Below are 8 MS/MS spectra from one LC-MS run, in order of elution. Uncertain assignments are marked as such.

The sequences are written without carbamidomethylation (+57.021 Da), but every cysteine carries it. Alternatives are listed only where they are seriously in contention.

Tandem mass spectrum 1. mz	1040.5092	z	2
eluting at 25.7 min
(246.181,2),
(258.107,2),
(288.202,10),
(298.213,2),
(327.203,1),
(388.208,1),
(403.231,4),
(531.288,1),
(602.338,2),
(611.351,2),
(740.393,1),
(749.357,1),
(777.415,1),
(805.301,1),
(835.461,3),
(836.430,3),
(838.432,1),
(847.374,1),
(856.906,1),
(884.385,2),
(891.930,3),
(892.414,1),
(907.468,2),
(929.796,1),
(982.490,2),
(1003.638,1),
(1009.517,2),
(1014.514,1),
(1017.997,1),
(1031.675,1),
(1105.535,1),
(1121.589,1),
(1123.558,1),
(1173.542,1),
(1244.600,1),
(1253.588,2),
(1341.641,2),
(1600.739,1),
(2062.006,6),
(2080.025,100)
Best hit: VVVAGGQESMSQAPHAQN[+0.9840]LR
How sure: 98%
Matched intensity: 79% | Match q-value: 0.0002 | Protein's organism: Caulobacter vibrioides
Peak assignments:
(246.181,2) <unassigned>,
(258.107,2) <unassigned>,
(288.202,10) <y2>,
(298.213,2) <b3>,
(327.203,1) <VVAG internal>,
(388.208,1) <unassigned>,
(403.231,4) <y3>,
(531.288,1) <y4>,
(602.338,2) <y5>,
(611.351,2) <b7>,
(740.393,1) <b8>,
(749.357,1) <unassigned>,
(777.415,1) <unassigned>,
(805.301,1) <unassigned>,
(835.461,3) <unassigned>,
(836.430,3) <y7>,
(838.432,1) <unassigned>,
(847.374,1) <y16-H2O 2+>,
(856.906,1) <unassigned>,
(884.385,2) <unassigned>,
(891.930,3) <y17 2+>,
(892.414,1) <unassigned>,
(907.468,2) <y8>,
(929.796,1) <unassigned>,
(982.490,2) <unassigned>,
(1003.638,1) <unassigned>,
(1009.517,2) <unassigned>,
(1014.514,1) <unassigned>,
(1017.997,1) <unassigned>,
(1031.675,1) <unassigned>,
(1105.535,1) <y10-NH3>,
(1121.589,1) <unassigned>,
(1123.558,1) <unassigned>,
(1173.542,1) <b12>,
(1244.600,1) <b13>,
(1253.588,2) <y11>,
(1341.641,2) <b14>,
(1600.739,1) <unassigned>,
(2062.006,6) <unassigned>,
(2080.025,100) <parent>

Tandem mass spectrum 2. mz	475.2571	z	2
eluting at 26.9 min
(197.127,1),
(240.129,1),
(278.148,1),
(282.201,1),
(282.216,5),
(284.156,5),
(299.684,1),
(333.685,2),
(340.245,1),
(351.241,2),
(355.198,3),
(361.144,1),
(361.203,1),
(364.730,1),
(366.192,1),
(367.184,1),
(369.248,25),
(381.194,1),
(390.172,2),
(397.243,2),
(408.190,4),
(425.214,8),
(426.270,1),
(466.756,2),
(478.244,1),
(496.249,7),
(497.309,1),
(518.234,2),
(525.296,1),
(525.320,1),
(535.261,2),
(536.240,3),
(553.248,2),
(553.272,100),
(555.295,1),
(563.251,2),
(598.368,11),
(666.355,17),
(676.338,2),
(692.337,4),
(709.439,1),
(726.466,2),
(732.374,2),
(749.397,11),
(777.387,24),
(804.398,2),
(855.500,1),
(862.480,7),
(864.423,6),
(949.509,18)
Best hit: SLT[-18.0106]IGASYR
How sure: 90%
Matched intensity: 71% | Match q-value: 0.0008 | Protein's organism: Caulobacter vibrioides
Peak assignments:
(197.127,1) <LT[-18.0106] internal>,
(240.129,1) <unassigned>,
(278.148,1) <unassigned>,
(282.201,1) <unassigned>,
(282.216,5) <unassigned>,
(284.156,5) <b3>,
(299.684,1) <unassigned>,
(333.685,2) <y6 2+>,
(340.245,1) <unassigned>,
(351.241,2) <unassigned>,
(355.198,3) <unassigned>,
(361.144,1) <unassigned>,
(361.203,1) <unassigned>,
(364.730,1) <unassigned>,
(366.192,1) <y7-H2O 2+>,
(367.184,1) <unassigned>,
(369.248,25) <a4>,
(381.194,1) <unassigned>,
(390.172,2) <unassigned>,
(397.243,2) <b4>,
(408.190,4) <y3-NH3>,
(425.214,8) <y3>,
(426.270,1) <unassigned>,
(466.756,2) <unassigned>,
(478.244,1) <y4-H2O>,
(496.249,7) <y4>,
(497.309,1) <a6>,
(518.234,2) <unassigned>,
(525.296,1) <b6>,
(525.320,1) <unassigned>,
(535.261,2) <y5-H2O>,
(536.240,3) <y5-NH3>,
(553.248,2) <unassigned>,
(553.272,100) <y5>,
(555.295,1) <unassigned>,
(563.251,2) <unassigned>,
(598.368,11) <unassigned>,
(666.355,17) <y6>,
(676.338,2) <unassigned>,
(692.337,4) <unassigned>,
(709.439,1) <unassigned>,
(726.466,2) <unassigned>,
(732.374,2) <y7-NH3>,
(749.397,11) <y7>,
(777.387,24) <unassigned>,
(804.398,2) <unassigned>,
(855.500,1) <unassigned>,
(862.480,7) <y8>,
(864.423,6) <unassigned>,
(949.509,18) <parent>

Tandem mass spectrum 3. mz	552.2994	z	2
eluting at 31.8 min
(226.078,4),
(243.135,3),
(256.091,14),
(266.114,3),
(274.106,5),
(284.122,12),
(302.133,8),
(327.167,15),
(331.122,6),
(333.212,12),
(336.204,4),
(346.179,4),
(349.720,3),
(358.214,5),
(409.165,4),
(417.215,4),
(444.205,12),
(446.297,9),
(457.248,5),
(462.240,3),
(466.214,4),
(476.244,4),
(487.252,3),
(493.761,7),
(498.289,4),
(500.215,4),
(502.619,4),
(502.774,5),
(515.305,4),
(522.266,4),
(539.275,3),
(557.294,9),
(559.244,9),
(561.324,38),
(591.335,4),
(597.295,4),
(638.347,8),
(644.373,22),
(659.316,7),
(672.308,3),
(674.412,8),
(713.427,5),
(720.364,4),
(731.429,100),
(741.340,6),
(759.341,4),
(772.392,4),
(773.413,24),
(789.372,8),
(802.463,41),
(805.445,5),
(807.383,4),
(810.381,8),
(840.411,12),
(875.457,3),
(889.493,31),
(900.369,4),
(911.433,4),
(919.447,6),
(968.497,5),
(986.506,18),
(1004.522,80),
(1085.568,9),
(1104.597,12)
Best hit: VN[+0.9840]SAGLDLSVK
How sure: 99%
Matched intensity: 57% | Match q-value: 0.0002 | Protein's organism: Caulobacter vibrioides
Peak assignments:
(226.078,4) <unassigned>,
(243.135,3) <unassigned>,
(256.091,14) <unassigned>,
(266.114,3) <unassigned>,
(274.106,5) <unassigned>,
(284.122,12) <b3-H2O>,
(302.133,8) <b3>,
(327.167,15) <unassigned>,
(331.122,6) <N[+0.9840]SAG internal>,
(333.212,12) <y3>,
(336.204,4) <unassigned>,
(346.179,4) <unassigned>,
(349.720,3) <unassigned>,
(358.214,5) <unassigned>,
(409.165,4) <unassigned>,
(417.215,4) <unassigned>,
(444.205,12) <unassigned>,
(446.297,9) <y4>,
(457.248,5) <unassigned>,
(462.240,3) <unassigned>,
(466.214,4) <unassigned>,
(476.244,4) <unassigned>,
(487.252,3) <unassigned>,
(493.761,7) <y10-H2O 2+>,
(498.289,4) <unassigned>,
(500.215,4) <unassigned>,
(502.619,4) <unassigned>,
(502.774,5) <y10 2+>,
(515.305,4) <unassigned>,
(522.266,4) <unassigned>,
(539.275,3) <unassigned>,
(557.294,9) <unassigned>,
(559.244,9) <unassigned>,
(561.324,38) <y5>,
(591.335,4) <unassigned>,
(597.295,4) <unassigned>,
(638.347,8) <unassigned>,
(644.373,22) <unassigned>,
(659.316,7) <unassigned>,
(672.308,3) <unassigned>,
(674.412,8) <y6>,
(713.427,5) <y7-H2O>,
(720.364,4) <unassigned>,
(731.429,100) <y7>,
(741.340,6) <unassigned>,
(759.341,4) <unassigned>,
(772.392,4) <unassigned>,
(773.413,24) <unassigned>,
(789.372,8) <unassigned>,
(802.463,41) <y8>,
(805.445,5) <unassigned>,
(807.383,4) <unassigned>,
(810.381,8) <unassigned>,
(840.411,12) <b9-H2O>,
(875.457,3) <unassigned>,
(889.493,31) <y9>,
(900.369,4) <unassigned>,
(911.433,4) <unassigned>,
(919.447,6) <unassigned>,
(968.497,5) <unassigned>,
(986.506,18) <y10-H2O>,
(1004.522,80) <y10>,
(1085.568,9) <unassigned>,
(1104.597,12) <unassigned>

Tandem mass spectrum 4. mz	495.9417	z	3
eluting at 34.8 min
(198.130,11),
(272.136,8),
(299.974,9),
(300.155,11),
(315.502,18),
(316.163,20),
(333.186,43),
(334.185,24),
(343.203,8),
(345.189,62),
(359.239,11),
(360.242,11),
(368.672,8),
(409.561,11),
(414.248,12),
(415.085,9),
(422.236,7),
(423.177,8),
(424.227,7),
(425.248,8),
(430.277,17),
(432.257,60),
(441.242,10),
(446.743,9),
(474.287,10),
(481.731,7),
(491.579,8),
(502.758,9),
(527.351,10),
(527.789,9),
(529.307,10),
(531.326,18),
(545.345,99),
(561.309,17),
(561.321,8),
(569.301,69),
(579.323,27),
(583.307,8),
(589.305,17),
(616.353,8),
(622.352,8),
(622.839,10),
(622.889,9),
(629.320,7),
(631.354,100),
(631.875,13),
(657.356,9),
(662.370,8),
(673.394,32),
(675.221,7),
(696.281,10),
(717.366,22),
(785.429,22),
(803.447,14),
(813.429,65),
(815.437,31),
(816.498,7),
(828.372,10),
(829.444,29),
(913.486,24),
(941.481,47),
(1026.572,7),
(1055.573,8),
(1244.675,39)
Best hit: [-18.0106]-EISTRPFQLVTGR
How sure: 70%
Close rivals: another sequence or form [30%]
Peak assignments:
(198.130,11) <unassigned>,
(272.136,8) <unassigned>,
(299.974,9) <unassigned>,
(300.155,11) <unassigned>,
(315.502,18) <unassigned>,
(316.163,20) <y3-NH3>,
(333.186,43) <y3>,
(334.185,24) <unassigned>,
(343.203,8) <unassigned>,
(345.189,62) <STR internal>,
(359.239,11) <unassigned>,
(360.242,11) <unassigned>,
(368.672,8) <unassigned>,
(409.561,11) <unassigned>,
(414.248,12) <y4-H2O>,
(415.085,9) <unassigned>,
(422.236,7) <unassigned>,
(423.177,8) <unassigned>,
(424.227,7) <unassigned>,
(425.248,8) <unassigned>,
(430.277,17) <unassigned>,
(432.257,60) <y4>,
(441.242,10) <unassigned>,
(446.743,9) <unassigned>,
(474.287,10) <unassigned>,
(481.731,7) <unassigned>,
(491.579,8) <unassigned>,
(502.758,9) <unassigned>,
(527.351,10) <unassigned>,
(527.789,9) <b9 2+>,
(529.307,10) <unassigned>,
(531.326,18) <unassigned>,
(545.345,99) <y5>,
(561.309,17) <unassigned>,
(561.321,8) <unassigned>,
(569.301,69) <b5>,
(579.323,27) <y10-NH3 2+>,
(583.307,8) <unassigned>,
(589.305,17) <unassigned>,
(616.353,8) <unassigned>,
(622.352,8) <y11-H2O 2+>,
(622.839,10) <y11-NH3 2+>,
(622.889,9) <unassigned>,
(629.320,7) <unassigned>,
(631.354,100) <y11 2+>,
(631.875,13) <unassigned>,
(657.356,9) <unassigned>,
(662.370,8) <unassigned>,
(673.394,32) <y6>,
(675.221,7) <unassigned>,
(696.281,10) <unassigned>,
(717.366,22) <unassigned>,
(785.429,22) <a7>,
(803.447,14) <y7-NH3>,
(813.429,65) <b7>,
(815.437,31) <unassigned>,
(816.498,7) <unassigned>,
(828.372,10) <unassigned>,
(829.444,29) <unassigned>,
(913.486,24) <a8>,
(941.481,47) <b8>,
(1026.572,7) <unassigned>,
(1055.573,8) <unassigned>,
(1244.675,39) <y11-NH3>

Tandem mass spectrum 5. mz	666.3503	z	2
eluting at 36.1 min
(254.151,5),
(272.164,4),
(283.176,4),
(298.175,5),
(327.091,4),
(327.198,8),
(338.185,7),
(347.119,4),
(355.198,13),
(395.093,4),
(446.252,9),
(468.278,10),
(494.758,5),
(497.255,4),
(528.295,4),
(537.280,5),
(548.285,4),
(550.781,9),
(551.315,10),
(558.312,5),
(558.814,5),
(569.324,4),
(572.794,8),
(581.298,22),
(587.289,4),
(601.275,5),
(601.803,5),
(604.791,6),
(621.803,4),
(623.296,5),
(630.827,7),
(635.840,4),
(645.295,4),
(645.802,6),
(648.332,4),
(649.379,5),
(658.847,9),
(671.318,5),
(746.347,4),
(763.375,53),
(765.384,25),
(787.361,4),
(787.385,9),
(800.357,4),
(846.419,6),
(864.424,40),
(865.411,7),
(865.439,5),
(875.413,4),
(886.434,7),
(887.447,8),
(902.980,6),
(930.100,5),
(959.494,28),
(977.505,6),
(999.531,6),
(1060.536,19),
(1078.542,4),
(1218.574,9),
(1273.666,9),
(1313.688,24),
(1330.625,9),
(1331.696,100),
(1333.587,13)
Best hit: GLTT[-18.0106]ITPESFAGR
How sure: 80%
Close rivals: another sequence or form [20%]
Peak assignments:
(254.151,5) <b3-H2O>,
(272.164,4) <b3>,
(283.176,4) <unassigned>,
(298.175,5) <LTT[-18.0106] internal>,
(327.091,4) <unassigned>,
(327.198,8) <unassigned>,
(338.185,7) <unassigned>,
(347.119,4) <unassigned>,
(355.198,13) <b4>,
(395.093,4) <unassigned>,
(446.252,9) <unassigned>,
(468.278,10) <b5>,
(494.758,5) <unassigned>,
(497.255,4) <unassigned>,
(528.295,4) <unassigned>,
(537.280,5) <y5>,
(548.285,4) <unassigned>,
(550.781,9) <unassigned>,
(551.315,10) <b6-H2O>,
(558.312,5) <unassigned>,
(558.814,5) <unassigned>,
(569.324,4) <b6>,
(572.794,8) <y11-NH3 2+>,
(581.298,22) <y11 2+>,
(587.289,4) <unassigned>,
(601.275,5) <unassigned>,
(601.803,5) <unassigned>,
(604.791,6) <unassigned>,
(621.803,4) <unassigned>,
(623.296,5) <unassigned>,
(630.827,7) <unassigned>,
(635.840,4) <unassigned>,
(645.295,4) <unassigned>,
(645.802,6) <unassigned>,
(648.332,4) <unassigned>,
(649.379,5) <unassigned>,
(658.847,9) <unassigned>,
(671.318,5) <unassigned>,
(746.347,4) <y7-NH3>,
(763.375,53) <y7>,
(765.384,25) <unassigned>,
(787.361,4) <unassigned>,
(787.385,9) <unassigned>,
(800.357,4) <unassigned>,
(846.419,6) <y8-H2O>,
(864.424,40) <y8>,
(865.411,7) <unassigned>,
(865.439,5) <unassigned>,
(875.413,4) <unassigned>,
(886.434,7) <unassigned>,
(887.447,8) <unassigned>,
(902.980,6) <unassigned>,
(930.100,5) <unassigned>,
(959.494,28) <y9-H2O>,
(977.505,6) <y9>,
(999.531,6) <unassigned>,
(1060.536,19) <y10>,
(1078.542,4) <unassigned>,
(1218.574,9) <unassigned>,
(1273.666,9) <unassigned>,
(1313.688,24) <unassigned>,
(1330.625,9) <unassigned>,
(1331.696,100) <parent>,
(1333.587,13) <unassigned>

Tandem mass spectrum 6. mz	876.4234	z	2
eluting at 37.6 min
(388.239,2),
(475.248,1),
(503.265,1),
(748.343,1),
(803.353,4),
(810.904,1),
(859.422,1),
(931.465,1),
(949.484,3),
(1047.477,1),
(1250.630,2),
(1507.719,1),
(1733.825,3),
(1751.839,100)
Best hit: MLQESVDALFDN[+0.9840]GRR
How sure: 90%
Matched intensity: 97% | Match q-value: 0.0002 | Protein's organism: Caulobacter vibrioides
Peak assignments:
(388.239,2) <y3>,
(475.248,1) <y8 2+>,
(503.265,1) <y4>,
(748.343,1) <y6-NH3>,
(803.353,4) <b7>,
(810.904,1) <y14 2+>,
(859.422,1) <unassigned>,
(931.465,1) <y8-H2O>,
(949.484,3) <y8>,
(1047.477,1) <y9-NH3>,
(1250.630,2) <y11>,
(1507.719,1) <y13>,
(1733.825,3) <unassigned>,
(1751.839,100) <parent>

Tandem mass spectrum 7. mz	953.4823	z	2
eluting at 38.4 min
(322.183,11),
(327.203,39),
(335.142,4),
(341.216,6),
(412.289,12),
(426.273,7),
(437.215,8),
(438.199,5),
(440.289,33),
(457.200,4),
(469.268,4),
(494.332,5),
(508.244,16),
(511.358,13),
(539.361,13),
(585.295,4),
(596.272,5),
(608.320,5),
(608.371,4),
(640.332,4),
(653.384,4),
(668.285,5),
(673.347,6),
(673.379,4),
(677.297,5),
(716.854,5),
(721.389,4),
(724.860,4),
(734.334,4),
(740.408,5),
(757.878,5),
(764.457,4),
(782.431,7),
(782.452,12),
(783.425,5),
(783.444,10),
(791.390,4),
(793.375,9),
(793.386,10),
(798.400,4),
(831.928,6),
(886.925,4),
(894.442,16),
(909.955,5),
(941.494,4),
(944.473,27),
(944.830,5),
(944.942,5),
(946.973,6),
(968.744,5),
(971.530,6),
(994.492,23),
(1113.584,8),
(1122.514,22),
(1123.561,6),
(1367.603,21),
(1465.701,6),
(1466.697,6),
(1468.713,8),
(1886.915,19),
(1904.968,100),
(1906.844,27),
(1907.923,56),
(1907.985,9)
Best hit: VNLIVNEETTGQ[+0.9840]VADFR
How sure: 85%
Close rivals: VNLIVN[+0.9840]EETTGQVADFR [10%]
These differ only in where the modification sits.
Matched intensity: 34% | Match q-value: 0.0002 | Protein's organism: Caulobacter vibrioides
Peak assignments for the first candidate:
(322.183,11) <y2>,
(327.203,39) <b3>,
(335.142,4) <unassigned>,
(341.216,6) <NLI internal>,
(412.289,12) <a4>,
(426.273,7) <unassigned>,
(437.215,8) <y3>,
(438.199,5) <unassigned>,
(440.289,33) <b4>,
(457.200,4) <unassigned>,
(469.268,4) <unassigned>,
(494.332,5) <unassigned>,
(508.244,16) <y4>,
(511.358,13) <a5>,
(539.361,13) <b5>,
(585.295,4) <unassigned>,
(596.272,5) <unassigned>,
(608.320,5) <unassigned>,
(608.371,4) <unassigned>,
(640.332,4) <unassigned>,
(653.384,4) <unassigned>,
(668.285,5) <unassigned>,
(673.347,6) <unassigned>,
(673.379,4) <unassigned>,
(677.297,5) <unassigned>,
(716.854,5) <unassigned>,
(721.389,4) <unassigned>,
(724.860,4) <unassigned>,
(734.334,4) <unassigned>,
(740.408,5) <unassigned>,
(757.878,5) <unassigned>,
(764.457,4) <unassigned>,
(782.431,7) <b7>,
(782.452,12) <unassigned>,
(783.425,5) <unassigned>,
(783.444,10) <unassigned>,
(791.390,4) <unassigned>,
(793.375,9) <unassigned>,
(793.386,10) <y7>,
(798.400,4) <unassigned>,
(831.928,6) <unassigned>,
(886.925,4) <unassigned>,
(894.442,16) <y8>,
(909.955,5) <unassigned>,
(941.494,4) <unassigned>,
(944.473,27) <parent-H2O 2+>,
(944.830,5) <unassigned>,
(944.942,5) <unassigned>,
(946.973,6) <unassigned>,
(968.744,5) <unassigned>,
(971.530,6) <unassigned>,
(994.492,23) <unassigned>,
(1113.584,8) <b10>,
(1122.514,22) <unassigned>,
(1123.561,6) <unassigned>,
(1367.603,21) <y12>,
(1465.701,6) <unassigned>,
(1466.697,6) <y13>,
(1468.713,8) <unassigned>,
(1886.915,19) <unassigned>,
(1904.968,100) <unassigned>,
(1906.844,27) <unassigned>,
(1907.923,56) <unassigned>,
(1907.985,9) <unassigned>

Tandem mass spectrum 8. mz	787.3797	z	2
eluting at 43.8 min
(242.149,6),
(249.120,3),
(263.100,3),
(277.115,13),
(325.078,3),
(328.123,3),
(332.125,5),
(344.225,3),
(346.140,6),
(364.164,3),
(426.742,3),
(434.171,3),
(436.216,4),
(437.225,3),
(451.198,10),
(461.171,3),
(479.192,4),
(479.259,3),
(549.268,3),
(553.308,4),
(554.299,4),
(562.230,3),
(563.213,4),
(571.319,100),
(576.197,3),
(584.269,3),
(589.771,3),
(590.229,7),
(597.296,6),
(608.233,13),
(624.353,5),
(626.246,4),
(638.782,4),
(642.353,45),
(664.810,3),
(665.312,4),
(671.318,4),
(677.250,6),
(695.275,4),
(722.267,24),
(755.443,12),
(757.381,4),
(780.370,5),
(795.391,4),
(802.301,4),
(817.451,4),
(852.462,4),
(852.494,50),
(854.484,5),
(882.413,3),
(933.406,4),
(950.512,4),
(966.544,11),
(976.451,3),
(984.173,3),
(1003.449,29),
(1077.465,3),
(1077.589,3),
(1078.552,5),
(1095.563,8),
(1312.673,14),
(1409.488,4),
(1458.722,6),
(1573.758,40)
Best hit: DFS[-18.0106]FENPLAPDALR
How sure: 85%
Close rivals: another sequence or form [15%]
Matched intensity: 73% | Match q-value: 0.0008 | Protein's organism: Caulobacter vibrioides
Peak assignments:
(242.149,6) <unassigned>,
(249.120,3) <unassigned>,
(263.100,3) <b2>,
(277.115,13) <FE internal>,
(325.078,3) <unassigned>,
(328.123,3) <unassigned>,
(332.125,5) <b3>,
(344.225,3) <unassigned>,
(346.140,6) <S[-18.0106]FE internal>,
(364.164,3) <FS[-18.0106]F internal>,
(426.742,3) <y8 2+>,
(434.171,3) <unassigned>,
(436.216,4) <unassigned>,
(437.225,3) <unassigned>,
(451.198,10) <a4>,
(461.171,3) <unassigned>,
(479.192,4) <b4>,
(479.259,3) <unassigned>,
(549.268,3) <unassigned>,
(553.308,4) <y5-H2O>,
(554.299,4) <y5-NH3>,
(562.230,3) <unassigned>,
(563.213,4) <unassigned>,
(571.319,100) <y5>,
(576.197,3) <unassigned>,
(584.269,3) <unassigned>,
(589.771,3) <unassigned>,
(590.229,7) <b5-H2O>,
(597.296,6) <unassigned>,
(608.233,13) <b5>,
(624.353,5) <y6-H2O>,
(626.246,4) <unassigned>,
(638.782,4) <unassigned>,
(642.353,45) <y6>,
(664.810,3) <unassigned>,
(665.312,4) <unassigned>,
(671.318,4) <unassigned>,
(677.250,6) <unassigned>,
(695.275,4) <unassigned>,
(722.267,24) <b6>,
(755.443,12) <y7>,
(757.381,4) <unassigned>,
(780.370,5) <unassigned>,
(795.391,4) <unassigned>,
(802.301,4) <b7-NH3>,
(817.451,4) <unassigned>,
(852.462,4) <unassigned>,
(852.494,50) <y8>,
(854.484,5) <unassigned>,
(882.413,3) <unassigned>,
(933.406,4) <unassigned>,
(950.512,4) <unassigned>,
(966.544,11) <y9>,
(976.451,3) <unassigned>,
(984.173,3) <unassigned>,
(1003.449,29) <b9>,
(1077.465,3) <unassigned>,
(1077.589,3) <y10-H2O>,
(1078.552,5) <y10-NH3>,
(1095.563,8) <y10>,
(1312.673,14) <unassigned>,
(1409.488,4) <unassigned>,
(1458.722,6) <y13>,
(1573.758,40) <parent>

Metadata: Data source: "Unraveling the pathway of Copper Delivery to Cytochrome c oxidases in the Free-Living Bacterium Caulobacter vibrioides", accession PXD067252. The sample comes from Caulobacter vibrioides NA1000. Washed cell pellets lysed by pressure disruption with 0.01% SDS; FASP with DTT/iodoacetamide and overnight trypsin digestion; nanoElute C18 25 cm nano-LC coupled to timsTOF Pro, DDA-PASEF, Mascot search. The sample: strain: NA1000; material: whole cells. Digestion: trypsin. MS instrument: timsTOF Pro.